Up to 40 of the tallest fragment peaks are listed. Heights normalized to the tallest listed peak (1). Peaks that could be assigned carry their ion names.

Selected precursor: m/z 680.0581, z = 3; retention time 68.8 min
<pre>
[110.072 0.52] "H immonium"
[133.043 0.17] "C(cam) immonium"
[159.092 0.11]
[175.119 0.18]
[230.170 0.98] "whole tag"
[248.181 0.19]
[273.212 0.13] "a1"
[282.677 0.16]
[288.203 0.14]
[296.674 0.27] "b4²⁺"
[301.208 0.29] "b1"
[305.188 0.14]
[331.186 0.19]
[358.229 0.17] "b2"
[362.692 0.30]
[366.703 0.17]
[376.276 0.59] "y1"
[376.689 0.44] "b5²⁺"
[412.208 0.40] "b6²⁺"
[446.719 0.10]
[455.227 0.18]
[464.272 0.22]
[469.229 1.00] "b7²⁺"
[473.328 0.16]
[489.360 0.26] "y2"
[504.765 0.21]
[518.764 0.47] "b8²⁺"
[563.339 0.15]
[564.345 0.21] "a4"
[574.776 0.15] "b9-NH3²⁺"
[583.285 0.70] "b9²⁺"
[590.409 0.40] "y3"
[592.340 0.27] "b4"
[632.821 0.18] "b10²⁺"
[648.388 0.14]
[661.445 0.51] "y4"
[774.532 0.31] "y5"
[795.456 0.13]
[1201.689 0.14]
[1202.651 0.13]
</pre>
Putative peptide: (+229.16)-AGPHC(+57.02)ANVEVIATLK(+229.16)
Match probability: 0.99
PTMs: a TMT 6/10/11-plex tag on the N-terminus, carbamidomethylation on C5 and a TMT 6/10/11-plex tag on K15 | Molecular formula: C84[13C]8H154N22[15N]2O25S | Calculated mass: 2037.1447 Da | Mass error: +3.8 ppm | Share of listed intensity explained: 73% | Bond coverage: 13 of 14 | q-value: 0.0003 | Organism: Felis catus | Precursor neutral mass: 2037.152 Da

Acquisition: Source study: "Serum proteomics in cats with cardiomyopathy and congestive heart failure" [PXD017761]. Sample: Felis catus. Digestion: trypsin. Acquired on Q Exactive.